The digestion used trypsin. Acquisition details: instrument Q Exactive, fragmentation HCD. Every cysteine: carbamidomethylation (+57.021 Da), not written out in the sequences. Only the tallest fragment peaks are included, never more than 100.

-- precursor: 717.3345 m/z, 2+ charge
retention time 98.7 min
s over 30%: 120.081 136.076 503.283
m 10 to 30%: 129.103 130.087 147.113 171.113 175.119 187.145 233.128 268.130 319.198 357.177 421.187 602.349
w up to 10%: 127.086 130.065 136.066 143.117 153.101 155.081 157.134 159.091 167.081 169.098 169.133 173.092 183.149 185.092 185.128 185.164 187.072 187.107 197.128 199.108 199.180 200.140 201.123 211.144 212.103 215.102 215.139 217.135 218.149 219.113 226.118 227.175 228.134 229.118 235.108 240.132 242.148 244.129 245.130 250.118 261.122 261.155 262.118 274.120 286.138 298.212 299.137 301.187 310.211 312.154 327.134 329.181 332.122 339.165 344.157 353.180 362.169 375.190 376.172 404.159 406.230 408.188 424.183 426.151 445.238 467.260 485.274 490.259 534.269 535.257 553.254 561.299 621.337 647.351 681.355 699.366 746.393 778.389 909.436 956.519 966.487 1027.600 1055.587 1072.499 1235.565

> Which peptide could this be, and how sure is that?
TPYYMMLICNK
Confidence: 0.99

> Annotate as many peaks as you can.
129.103 (y(1)-H2O), 130.087 (y(1)-NH3), 136.076 (immonium Y), 147.113 (y(1)), 171.113 (a(2)), 199.108 (b(2)), 244.129 (y(2)-NH3), 261.155 (y(2)), 344.157 (b(3)-H2O), 362.169 (b(3)), 376.172 (int. MML), 404.159 (y(3)-NH3), 421.187 (y(3)), 424.183 (int. PYY), 426.151 (int. YMM), 534.269 (y(4)), 647.351 (y(5)), 778.389 (y(6)), 909.436 (y(7)), 1072.499 (y(8)), 1235.565 (y(9))

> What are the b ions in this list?
b2 and b3.

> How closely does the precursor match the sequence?
Referenced to the computed m/z of 717.3349, the error is -0.6 ppm.